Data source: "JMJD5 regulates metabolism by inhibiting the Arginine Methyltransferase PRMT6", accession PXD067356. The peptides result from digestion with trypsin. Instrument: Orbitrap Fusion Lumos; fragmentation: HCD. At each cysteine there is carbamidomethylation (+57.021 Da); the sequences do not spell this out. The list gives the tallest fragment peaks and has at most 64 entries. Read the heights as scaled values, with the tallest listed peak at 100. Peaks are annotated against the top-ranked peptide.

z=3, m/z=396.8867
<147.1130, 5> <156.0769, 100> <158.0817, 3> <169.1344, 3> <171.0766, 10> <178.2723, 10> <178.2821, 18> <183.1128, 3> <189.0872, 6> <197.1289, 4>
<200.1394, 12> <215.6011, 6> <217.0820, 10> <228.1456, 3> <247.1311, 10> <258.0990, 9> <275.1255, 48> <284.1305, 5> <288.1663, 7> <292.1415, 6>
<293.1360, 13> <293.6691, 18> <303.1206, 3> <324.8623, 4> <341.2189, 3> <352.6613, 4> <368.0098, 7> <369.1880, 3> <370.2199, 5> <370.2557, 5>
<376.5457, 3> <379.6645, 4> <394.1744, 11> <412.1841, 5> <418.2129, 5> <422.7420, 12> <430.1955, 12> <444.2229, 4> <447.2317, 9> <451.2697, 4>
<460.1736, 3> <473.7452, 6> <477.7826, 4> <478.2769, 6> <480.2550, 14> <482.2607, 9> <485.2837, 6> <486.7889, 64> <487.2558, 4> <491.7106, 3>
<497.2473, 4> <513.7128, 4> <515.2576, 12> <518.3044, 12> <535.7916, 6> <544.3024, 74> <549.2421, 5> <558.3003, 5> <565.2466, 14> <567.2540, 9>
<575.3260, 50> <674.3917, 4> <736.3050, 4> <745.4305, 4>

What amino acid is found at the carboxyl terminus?
Lysine [K].

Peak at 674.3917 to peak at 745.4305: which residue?
The residue matching the gap of 71.0388 is alanine (A), residue mass 71.0371.

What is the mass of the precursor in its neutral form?
Taking the proton mass 1.00728 off the m/z and then multiplying by 3 gives 1187.638 Da.

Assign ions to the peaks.
147.1130  y1
189.0872  a2
217.0820  b2
288.1663  y6²⁺
324.8623  y10³⁺
444.2229  b4
451.2697  y9²⁺
477.7826  y10-H2O²⁺
478.2769  y10-NH3²⁺
486.7889  y10²⁺
497.2473  b5-H2O
515.2576  b5
518.3044  y5
535.7916  y11-NH3²⁺
544.3024  y11²⁺
558.3003  y6-NH3
575.3260  y6
674.3917  y7
745.4305  y8

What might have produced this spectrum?
TDARAVGGARSK
How sure: 0.99